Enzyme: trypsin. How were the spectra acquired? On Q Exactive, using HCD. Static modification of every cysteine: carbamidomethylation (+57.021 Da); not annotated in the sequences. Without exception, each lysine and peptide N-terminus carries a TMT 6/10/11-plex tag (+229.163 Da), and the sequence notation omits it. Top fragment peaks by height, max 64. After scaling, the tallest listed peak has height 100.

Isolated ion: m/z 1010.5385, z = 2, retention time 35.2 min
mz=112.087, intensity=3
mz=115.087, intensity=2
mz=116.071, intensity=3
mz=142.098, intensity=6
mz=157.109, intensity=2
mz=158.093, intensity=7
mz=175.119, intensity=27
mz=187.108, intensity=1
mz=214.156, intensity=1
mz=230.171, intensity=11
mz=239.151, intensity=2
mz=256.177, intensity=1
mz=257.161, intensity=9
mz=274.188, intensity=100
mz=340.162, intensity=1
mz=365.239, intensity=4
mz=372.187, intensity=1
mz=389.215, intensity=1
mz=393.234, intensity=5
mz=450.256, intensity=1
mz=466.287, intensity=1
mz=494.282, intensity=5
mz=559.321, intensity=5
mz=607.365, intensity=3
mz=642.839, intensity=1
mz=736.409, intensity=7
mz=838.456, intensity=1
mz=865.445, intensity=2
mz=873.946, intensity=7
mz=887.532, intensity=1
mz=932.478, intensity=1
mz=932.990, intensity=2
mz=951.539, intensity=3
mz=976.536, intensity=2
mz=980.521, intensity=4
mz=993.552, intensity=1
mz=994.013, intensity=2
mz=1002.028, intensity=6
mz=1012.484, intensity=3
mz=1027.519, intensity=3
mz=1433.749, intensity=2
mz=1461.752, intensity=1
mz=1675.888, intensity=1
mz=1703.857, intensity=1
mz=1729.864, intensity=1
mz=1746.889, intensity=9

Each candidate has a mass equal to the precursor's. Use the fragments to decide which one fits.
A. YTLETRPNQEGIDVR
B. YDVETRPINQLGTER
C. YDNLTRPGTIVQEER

Answer: A, YTLETRPNQEGIDVR.

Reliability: 0.99
Fragment annotation: y1 (175.119); y2 (274.188); y3 (389.215); y5 (559.321); y9 (1027.519); y11++ (642.839); b1 (393.234); b2 (494.282); b3 (607.365); b4 (736.409); b6 (993.552); b10 (1461.752); b13 (1746.889); b13++ (873.946); y1-H2O (157.109); y1-NH3 (158.093); y2-H2O (256.177); y2-NH3 (257.161); y3-NH3 (372.187); b6-NH3 (976.536); b13-NH3 (1729.864); a1 (365.239); a2 (466.287); precursor-NH3++ (1002.028); internal PNQ (340.162); Imm-R-NH3 (112.087); whole tag (230.171)